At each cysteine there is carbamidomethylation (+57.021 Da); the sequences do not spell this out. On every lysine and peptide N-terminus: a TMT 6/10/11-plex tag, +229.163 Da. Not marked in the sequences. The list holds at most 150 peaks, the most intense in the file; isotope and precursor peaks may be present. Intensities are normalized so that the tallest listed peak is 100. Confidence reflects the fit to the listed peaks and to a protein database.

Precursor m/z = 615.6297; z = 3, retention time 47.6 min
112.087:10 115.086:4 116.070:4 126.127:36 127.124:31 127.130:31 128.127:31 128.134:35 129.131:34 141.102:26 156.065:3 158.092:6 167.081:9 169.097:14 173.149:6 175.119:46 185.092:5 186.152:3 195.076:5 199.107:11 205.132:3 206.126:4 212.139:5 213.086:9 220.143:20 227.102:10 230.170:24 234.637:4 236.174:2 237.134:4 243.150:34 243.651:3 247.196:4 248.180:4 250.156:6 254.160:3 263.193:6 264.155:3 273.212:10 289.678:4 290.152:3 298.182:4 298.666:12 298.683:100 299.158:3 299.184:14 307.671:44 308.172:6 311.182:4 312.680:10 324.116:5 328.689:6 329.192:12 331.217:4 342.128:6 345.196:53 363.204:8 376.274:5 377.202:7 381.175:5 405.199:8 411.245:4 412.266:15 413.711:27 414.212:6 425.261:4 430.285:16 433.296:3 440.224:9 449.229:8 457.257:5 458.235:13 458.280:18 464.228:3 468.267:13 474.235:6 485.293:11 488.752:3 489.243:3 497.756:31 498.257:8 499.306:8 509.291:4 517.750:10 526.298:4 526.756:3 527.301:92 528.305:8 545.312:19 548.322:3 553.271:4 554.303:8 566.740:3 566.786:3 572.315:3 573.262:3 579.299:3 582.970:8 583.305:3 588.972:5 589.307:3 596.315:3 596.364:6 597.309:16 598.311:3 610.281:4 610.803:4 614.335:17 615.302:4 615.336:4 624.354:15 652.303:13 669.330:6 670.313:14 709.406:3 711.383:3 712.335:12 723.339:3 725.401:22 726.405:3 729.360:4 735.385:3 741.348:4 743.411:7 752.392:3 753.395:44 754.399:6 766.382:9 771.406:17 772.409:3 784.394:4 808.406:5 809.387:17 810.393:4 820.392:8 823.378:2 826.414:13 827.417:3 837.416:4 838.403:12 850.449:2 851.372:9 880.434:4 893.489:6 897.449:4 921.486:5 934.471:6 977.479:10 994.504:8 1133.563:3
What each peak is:
- y(1), 175.12
- y(2), 331.22
- y(4), 485.29
- y(4)(2+), 243.15
- y(5)(2+), 307.67
- y(6), 729.36
- y(7), 826.41
- y(7)(2+), 413.71
- y(8), 897.45
- y(8)(2+), 449.23
- y(9), 994.50
- y(9)(2+), 497.76
- y(11)(2+), 610.80
- b(1), 345.20
- b(2), 458.28
- b(5), 851.37
- y(1)-17, 158.09
- y(3)-17, 411.25
- y(3)-17(2+), 206.13
- y(4)-17, 468.27
- y(4)-17(2+), 234.64
- y(5)-17, 597.31
- y(5)-18(2+), 298.67
- y(5)-17(2+), 299.16
- y(6)-17, 712.34
- y(7)-18, 808.41
- y(7)-17, 809.39
- y(7)-17(2+), 405.20
- y(8)-18(2+), 440.22
- y(9)-17, 977.48
- y(9)-18(2+), 488.75
- y(9)-17(2+), 489.24
- y(10)-18(2+), 553.27
- b(3)-98, 527.30
- b(4)-98, 624.35
- b(5)-98, 753.40
- b(6)-98, 850.45
- b(7)-98, 921.49
- b(9)-98, 1133.56
- a(2), 430.29
- a(5), 823.38
- precursor-98(3+), 582.97
- internal PA-28, 141.10
- internal PA, 169.10
- internal PD-28, 185.09
- internal PE-28, 199.11
- internal PD, 213.09
- internal PE, 227.10
- internal PR, 254.16
- internal GPR, 311.18
- internal PDE-18, 324.12
- internal PDE, 342.13
- internal PAPD, 381.18
- internal PDEGPR, 652.30
- immonium R-17, 112.09
- whole tag, 230.17
- reporter, 126.13
- reporter, 127.12
- reporter, 127.13
- reporter, 128.13
- reporter, 128.13
- reporter, 129.13
- y(4)(2+) M+1, 243.65
- y(5)(2+) M+1, 308.17
- y(7)(2+) M+1, 414.21
- y(9)(2+) M+1, 498.26
- b(3)-98 M+1, 528.31
- precursor-98(3+) M+1, 583.31
- y(5)-17 M+1, 598.31
- b(5)-98 M+1, 754.40
- y(7)-17 M+1, 810.39
- y(7) M+1, 827.42
Top hit: DLS[+79.9663]PEPAPDEGPRR (high)
Molecular formula: C72[13C]4H123N21[15N]O29P; Precursor error: +0.2 ppm; Explained intensity: 64%; Bonds covered: 11 of 13; Taxon: Homo sapiens; Order taken from the database: P4-E5, G11-P12

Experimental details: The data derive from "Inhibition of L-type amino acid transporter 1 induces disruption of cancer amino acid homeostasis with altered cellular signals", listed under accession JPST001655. Species: Homo sapiens. Sample conditions: material: biliary tract cancer cells; strain: KKU-100; time: 15 min; extract: Fe(III)-IMAC phosphopeptide enrichment. Peptides were produced with trypsin as the protease. Recorded on Q Exactive.